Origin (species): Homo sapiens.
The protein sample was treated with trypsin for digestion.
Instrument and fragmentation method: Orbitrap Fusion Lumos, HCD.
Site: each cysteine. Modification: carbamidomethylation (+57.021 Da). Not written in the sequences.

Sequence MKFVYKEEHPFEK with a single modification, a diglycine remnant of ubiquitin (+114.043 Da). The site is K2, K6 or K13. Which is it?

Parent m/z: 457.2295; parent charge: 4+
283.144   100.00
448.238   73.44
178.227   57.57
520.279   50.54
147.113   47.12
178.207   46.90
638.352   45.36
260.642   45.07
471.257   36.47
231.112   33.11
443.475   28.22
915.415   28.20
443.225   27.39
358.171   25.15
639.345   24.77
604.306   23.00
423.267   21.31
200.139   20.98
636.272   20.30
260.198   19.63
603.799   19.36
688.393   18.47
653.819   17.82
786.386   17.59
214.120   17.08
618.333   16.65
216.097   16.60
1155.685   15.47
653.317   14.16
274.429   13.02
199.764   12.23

A fit to y9^2 at 603.799 and y10^2 at 653.317 is obtained with K2 and not with K6. Compatible with y1 at 147.113, y4^2 at 260.642 and y4 at 520.279: K2. Not compatible: K13. The residue carrying it is K2: MK(gg)FVYKEEHPFEK.

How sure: highly likely
Next best: MKFVYK(gg)EEHPFEK [less likely]
Ion assignments (best match): 520.279 y4, 147.113 y1, 260.642 y4^2, 915.415 y7, 604.306 y9^2 M+1, 603.799 y9^2, 653.819 b9^2, 786.386 y6, 653.317 y10^2